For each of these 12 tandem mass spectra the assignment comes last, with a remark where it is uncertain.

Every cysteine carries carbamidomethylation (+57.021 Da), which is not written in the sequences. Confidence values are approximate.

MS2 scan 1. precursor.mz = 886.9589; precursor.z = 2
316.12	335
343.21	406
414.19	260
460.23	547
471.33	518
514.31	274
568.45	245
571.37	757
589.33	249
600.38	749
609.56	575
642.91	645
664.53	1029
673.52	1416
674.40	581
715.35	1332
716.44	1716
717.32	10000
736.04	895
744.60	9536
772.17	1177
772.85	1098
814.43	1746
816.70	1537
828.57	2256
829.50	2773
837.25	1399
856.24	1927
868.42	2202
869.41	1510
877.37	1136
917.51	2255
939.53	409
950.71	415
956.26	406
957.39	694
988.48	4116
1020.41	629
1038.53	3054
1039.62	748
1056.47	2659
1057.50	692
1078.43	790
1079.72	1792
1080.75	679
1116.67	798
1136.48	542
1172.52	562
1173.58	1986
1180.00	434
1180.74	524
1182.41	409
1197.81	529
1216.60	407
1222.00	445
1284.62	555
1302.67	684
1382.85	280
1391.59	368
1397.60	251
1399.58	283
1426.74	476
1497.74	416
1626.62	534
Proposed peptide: DLLEEGKATVPCLAEK, probability 0.99
Chemical formula: C76H129N19O27S
Precursor mass error: +0.4 ppm
Matched intensity: 49%
Matched peaks: y4 460.23, y6 717.32, y8 917.51, y9 988.48, y10 1116.67, y11 1173.58, y12 1302.67, y13 2+ 716.44, y14 2+ 772.85, y15 2+ 829.50, b4 471.33, b5 600.38, b8 856.24, b9 957.39, b10 1056.47, b13 1426.74, b14 1497.74, b15 1626.62, y12-H2O 1284.62, b9-H2O 939.53, b10-H2O 1038.53, b11-NH3 1136.48, b10 iso1 1057.50

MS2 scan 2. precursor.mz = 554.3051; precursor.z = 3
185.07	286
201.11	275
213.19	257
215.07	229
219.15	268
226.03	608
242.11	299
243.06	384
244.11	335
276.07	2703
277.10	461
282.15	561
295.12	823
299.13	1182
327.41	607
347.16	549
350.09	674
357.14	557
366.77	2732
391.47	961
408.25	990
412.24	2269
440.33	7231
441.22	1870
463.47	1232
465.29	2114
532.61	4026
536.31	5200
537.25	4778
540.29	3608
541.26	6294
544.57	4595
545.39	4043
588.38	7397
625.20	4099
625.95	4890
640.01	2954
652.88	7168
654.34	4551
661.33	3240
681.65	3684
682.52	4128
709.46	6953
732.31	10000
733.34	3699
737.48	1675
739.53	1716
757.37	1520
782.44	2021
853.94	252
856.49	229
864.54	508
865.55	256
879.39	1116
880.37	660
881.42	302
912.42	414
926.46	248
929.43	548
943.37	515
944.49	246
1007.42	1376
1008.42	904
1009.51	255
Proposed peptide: ADPQQLPEAVPAGLVR, probability 0.30
Matched peaks: y8 782.44, y12 2+ 625.20, b4 412.24, b5 540.29, b8 879.39, b8 2+ 440.33, b8 iso1 880.37

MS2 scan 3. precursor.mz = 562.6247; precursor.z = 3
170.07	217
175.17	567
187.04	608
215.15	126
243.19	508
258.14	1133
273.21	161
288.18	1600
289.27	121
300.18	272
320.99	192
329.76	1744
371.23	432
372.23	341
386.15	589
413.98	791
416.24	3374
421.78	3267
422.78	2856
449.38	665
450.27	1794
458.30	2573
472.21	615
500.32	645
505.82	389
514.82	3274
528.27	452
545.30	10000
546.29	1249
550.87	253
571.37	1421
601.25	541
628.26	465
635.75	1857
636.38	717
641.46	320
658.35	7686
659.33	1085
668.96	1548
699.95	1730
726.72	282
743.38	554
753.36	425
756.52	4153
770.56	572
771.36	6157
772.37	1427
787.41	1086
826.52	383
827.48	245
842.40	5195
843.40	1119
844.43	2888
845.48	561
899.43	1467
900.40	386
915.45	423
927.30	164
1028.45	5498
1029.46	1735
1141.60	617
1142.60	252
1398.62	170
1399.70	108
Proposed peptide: DWIENLEVDRLQR, probability 0.99
Chemical formula: C73H116N22O24
Precursor mass error: -0.6 ppm
Matched intensity: 47%
Matched peaks: y1 175.17, y3 416.24, y7 915.45, y7 2+ 458.30, y8 1028.45, y8 2+ 514.82, b5 658.35, b5 2+ 329.76, b6 771.36, b6 2+ 386.15, b8 2+ 500.32, b10 2+ 635.75, b12 2+ 756.52, y7-H2O 2+ 449.38, y8-H2O 2+ 505.82, b6-H2O 753.36, b5 iso1 659.33, b6 iso1 772.37, y8 iso1 1029.46

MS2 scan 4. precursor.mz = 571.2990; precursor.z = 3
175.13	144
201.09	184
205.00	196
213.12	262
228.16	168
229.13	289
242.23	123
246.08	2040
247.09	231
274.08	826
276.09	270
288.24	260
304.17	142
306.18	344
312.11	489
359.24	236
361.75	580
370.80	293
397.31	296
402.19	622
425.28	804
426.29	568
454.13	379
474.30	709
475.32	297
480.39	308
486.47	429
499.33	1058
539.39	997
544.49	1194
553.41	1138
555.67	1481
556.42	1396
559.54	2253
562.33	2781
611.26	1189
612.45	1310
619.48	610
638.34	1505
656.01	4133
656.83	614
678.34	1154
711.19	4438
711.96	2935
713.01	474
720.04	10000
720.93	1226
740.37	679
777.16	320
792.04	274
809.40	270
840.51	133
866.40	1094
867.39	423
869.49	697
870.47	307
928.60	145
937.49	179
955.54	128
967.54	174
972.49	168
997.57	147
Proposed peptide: CIQSILKEEGEHIR, probability 0.99
Chemical formula: C72H122N22O24S
Precursor mass error: +1.7 ppm
Matched intensity: 45%
Matched peaks: y1 175.13, y2 288.24, y3 425.28, y3 2+ 213.12, y5 611.26, y5 2+ 306.18, y6 740.37, y7 869.49, y8 997.57, y8 2+ 499.33, y9 2+ 555.67, y10 2+ 612.45, y11 2+ 656.01, y12 2+ 720.04, b2 274.08, b3 402.19, b8 972.49, a2 246.08, y7 iso1 870.47

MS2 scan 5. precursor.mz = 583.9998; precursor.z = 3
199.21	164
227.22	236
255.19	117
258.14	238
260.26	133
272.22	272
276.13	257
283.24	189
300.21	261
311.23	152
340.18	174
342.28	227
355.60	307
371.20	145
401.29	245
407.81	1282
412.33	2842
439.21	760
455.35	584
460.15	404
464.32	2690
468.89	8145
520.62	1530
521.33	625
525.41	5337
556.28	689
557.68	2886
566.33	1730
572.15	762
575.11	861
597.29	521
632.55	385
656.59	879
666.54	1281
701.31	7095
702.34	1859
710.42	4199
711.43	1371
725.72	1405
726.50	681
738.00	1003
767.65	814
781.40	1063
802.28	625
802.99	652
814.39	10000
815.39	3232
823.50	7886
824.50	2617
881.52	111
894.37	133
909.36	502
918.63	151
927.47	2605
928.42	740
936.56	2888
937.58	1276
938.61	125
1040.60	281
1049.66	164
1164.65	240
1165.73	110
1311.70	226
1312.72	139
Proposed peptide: WITPVLLLIDFYEK, probability 0.99
Chemical formula: C88H132N16O21
Precursor mass error: +1.3 ppm
Matched intensity: 84%
Matched peaks: y2 276.13, y3 439.21, y5 701.31, y6 814.39, y6 2+ 407.81, y7 927.47, y7 2+ 464.32, y8 1040.60, y8 2+ 520.62, y12 2+ 725.72, b2 300.21, b3 401.29, b5 597.29, b6 710.42, b7 823.50, b7 2+ 412.33, b8 936.56, b8 2+ 468.89, b9 1049.66, b9 2+ 525.41, b10 1164.65, b11 1311.70, b11 2+ 656.59, b12 2+ 738.00, y2-H2O 258.14, y7-H2O 2+ 455.35, y11-H2O 2+ 666.54, a2 272.22, y5 iso1 702.34, b6 iso1 711.43, y6 iso1 815.39, b7 iso1 824.50, y7 iso1 928.42, b8 iso1 937.58, b10 iso1 1165.73, b11 iso1 1312.72

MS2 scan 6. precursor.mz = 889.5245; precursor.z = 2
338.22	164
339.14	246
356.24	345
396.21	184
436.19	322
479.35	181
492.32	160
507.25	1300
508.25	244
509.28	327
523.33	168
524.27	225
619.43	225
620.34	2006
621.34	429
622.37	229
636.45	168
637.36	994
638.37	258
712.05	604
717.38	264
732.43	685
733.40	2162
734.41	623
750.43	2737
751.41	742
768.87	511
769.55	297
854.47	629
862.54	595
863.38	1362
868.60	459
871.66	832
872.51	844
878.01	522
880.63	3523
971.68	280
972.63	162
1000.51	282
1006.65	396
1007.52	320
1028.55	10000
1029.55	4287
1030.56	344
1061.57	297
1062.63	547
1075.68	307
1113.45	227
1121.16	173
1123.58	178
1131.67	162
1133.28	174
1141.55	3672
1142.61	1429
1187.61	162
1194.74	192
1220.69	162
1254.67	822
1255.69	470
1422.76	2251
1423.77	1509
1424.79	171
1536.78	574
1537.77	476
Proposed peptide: QLNPALIPTLQELLSK, probability 0.90
Chemical formula: C81H140N20O24
Precursor mass error: -0.3 ppm
Matched intensity: 79%
Matched peaks: y6 717.38, y9 1028.55, y10 1141.55, y11 1254.67, y13 1422.76, y13 2+ 712.05, y14 1536.78, y14 2+ 768.87, b3 356.24, b5 524.27, b6 637.36, b7 750.43, b10 1061.57, y10-H2O 1123.58, b3-NH3 339.14, b4-NH3 436.19, b5-NH3 507.25, b6-NH3 620.34, b7-H2O 732.43, b7-NH3 733.40, parent-H2O 2+ 880.63, b5-NH3 iso1 508.25, b6-NH3 iso1 621.34, b6 iso1 638.37, b7-NH3 iso1 734.41, b7 iso1 751.41, y9 iso1 1029.55, y10 iso1 1142.61, y11 iso1 1255.69, y13 iso1 1423.77, y14 iso1 1537.77

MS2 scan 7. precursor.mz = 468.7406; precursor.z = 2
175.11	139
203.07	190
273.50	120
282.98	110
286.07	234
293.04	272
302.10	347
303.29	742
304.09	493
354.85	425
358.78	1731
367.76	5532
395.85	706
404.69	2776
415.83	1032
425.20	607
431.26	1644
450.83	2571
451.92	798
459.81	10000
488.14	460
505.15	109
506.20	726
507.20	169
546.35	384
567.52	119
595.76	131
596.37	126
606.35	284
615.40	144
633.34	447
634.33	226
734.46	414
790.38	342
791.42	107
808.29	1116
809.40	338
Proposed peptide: SDTSDKRK, probability 0.99
Chemical formula: C36H65N13O16
Precursor mass error: -0.6 ppm
Matched intensity: 69%
Matched peaks: y2 303.29, y3 431.26, y4 546.35, y5 633.34, y6 734.46, y6 2+ 367.76, y7 2+ 425.20, b2 203.07, b3 304.09, b5 506.20, b7 790.38, y5-H2O 615.40, y6-H2O 2+ 358.78, b3-H2O 286.07, b5-H2O 488.14, a2 175.11, a6 606.35, parent-H2O 2+ 459.81, b5 iso1 507.20, b7 iso1 791.42

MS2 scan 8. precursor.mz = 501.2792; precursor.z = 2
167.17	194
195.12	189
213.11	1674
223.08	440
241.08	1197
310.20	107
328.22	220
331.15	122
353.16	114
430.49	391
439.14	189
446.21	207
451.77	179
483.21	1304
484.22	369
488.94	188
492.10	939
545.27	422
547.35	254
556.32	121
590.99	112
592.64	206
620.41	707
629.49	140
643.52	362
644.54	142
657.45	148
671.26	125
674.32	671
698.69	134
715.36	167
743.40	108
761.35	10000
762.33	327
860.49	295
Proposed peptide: [+42.0106]-VVSEVDIAK, probability 0.99
Chemical formula: C44H76N10O16
Precursor mass error: -0.2 ppm
Matched intensity: 74%
Matched peaks: y3 331.15, y4 446.21, y5 545.27, y6 674.32, y7 761.35, y8 860.49, b2 241.08, b3 328.22, b6 671.26, b2-H2O 223.08, a2 213.11, parent-H2O 2+ 492.10, y7 iso1 762.33

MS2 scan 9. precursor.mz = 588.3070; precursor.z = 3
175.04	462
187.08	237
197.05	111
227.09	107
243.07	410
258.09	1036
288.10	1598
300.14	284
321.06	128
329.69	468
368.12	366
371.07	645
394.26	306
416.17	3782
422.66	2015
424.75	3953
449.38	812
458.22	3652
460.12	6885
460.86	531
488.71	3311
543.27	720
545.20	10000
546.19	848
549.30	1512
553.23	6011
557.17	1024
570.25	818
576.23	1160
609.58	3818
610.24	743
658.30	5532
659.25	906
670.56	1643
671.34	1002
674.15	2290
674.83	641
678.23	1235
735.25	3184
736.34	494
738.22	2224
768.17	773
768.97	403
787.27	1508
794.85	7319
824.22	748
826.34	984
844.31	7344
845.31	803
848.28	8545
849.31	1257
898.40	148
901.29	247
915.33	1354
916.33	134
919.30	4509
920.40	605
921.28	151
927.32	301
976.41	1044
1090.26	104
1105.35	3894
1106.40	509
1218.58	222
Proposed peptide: IKKACGNFGIPCELR, probability 0.90
Chemical formula: C76H127N23O21S2
Precursor mass error: -1.5 ppm
Matched intensity: 60%
Matched peaks: y1 175.04, y2 288.10, y5 674.15, y6 787.27, y6 2+ 394.26, y7 844.31, y7 2+ 422.66, y9 1105.35, y9 2+ 553.23, b6 658.30, b6 2+ 329.69, b7 3+ 258.09, b8 919.30, b8 2+ 460.12, b9 976.41, b9 2+ 488.71, b10 2+ 545.20, b13 2+ 738.22, b14 2+ 794.85, y7-H2O 826.34, b8-H2O 901.29, b6 iso1 659.25, y7 iso1 845.31, b8 iso1 920.40, y9 iso1 1106.40

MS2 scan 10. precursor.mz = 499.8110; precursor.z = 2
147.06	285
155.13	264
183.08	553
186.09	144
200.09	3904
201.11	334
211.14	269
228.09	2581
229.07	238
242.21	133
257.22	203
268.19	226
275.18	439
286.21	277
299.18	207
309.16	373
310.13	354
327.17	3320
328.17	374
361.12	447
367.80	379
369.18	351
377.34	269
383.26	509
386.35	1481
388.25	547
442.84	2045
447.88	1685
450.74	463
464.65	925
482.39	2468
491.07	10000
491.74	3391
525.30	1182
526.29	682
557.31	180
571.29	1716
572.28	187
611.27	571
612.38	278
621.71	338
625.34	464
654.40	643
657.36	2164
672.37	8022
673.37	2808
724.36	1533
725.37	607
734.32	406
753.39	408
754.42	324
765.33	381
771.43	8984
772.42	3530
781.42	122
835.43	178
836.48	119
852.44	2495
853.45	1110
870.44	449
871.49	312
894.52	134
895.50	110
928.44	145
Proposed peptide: NLVFHLKK, probability 0.99
Chemical formula: C48H79N13O10
Precursor mass error: +0.2 ppm
Matched intensity: 77%
Matched peaks: y1 147.06, y2 275.18, y3 388.25, y4 525.30, y5 672.37, y6 771.43, y6 2+ 386.35, y7 2+ 442.84, b2 228.09, b3 327.17, b5 611.27, b6 724.36, b7 852.44, y2-H2O 257.22, y5-H2O 654.40, y6-H2O 753.39, b2-NH3 211.14, b3-H2O 309.16, b7-NH3 835.43, a2 200.09, a3 299.18, parent-H2O 2+ 491.07, parent-NH3 2+ 491.74, b5 iso1 612.38, y5 iso1 673.37, b6 iso1 725.37, y6 iso1 772.42, b7-NH3 iso1 836.48, b7 iso1 853.45

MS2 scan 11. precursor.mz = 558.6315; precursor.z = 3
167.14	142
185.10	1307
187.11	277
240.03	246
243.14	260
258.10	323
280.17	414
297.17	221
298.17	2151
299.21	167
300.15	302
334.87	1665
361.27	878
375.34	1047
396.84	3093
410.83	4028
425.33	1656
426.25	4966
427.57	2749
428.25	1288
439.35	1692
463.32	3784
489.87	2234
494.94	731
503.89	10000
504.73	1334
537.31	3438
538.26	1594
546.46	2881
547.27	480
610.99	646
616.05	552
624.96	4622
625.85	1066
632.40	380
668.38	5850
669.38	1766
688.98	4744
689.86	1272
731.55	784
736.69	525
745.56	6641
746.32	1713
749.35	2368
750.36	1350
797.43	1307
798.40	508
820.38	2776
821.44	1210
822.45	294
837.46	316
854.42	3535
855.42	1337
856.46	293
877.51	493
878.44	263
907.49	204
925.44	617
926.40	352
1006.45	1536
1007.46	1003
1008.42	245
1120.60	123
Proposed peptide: not identified

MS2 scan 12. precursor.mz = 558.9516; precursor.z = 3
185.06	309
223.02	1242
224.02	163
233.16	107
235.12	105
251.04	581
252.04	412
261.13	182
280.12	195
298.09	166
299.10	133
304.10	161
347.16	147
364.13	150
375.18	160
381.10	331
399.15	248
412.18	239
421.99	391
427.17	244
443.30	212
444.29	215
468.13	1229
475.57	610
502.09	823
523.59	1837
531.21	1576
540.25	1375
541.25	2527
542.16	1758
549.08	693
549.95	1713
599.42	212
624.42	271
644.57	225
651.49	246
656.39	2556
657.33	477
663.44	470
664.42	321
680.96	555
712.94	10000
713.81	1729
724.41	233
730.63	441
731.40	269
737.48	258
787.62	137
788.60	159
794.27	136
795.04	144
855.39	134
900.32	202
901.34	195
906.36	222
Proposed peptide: unidentified

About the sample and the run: The sample derives from Homo sapiens. The proteins underwent trypsin digestion. For these measurements the instrument was LTQ Orbitrap Velos. Fragment masses are of low resolution, good to about 0.5 m/z.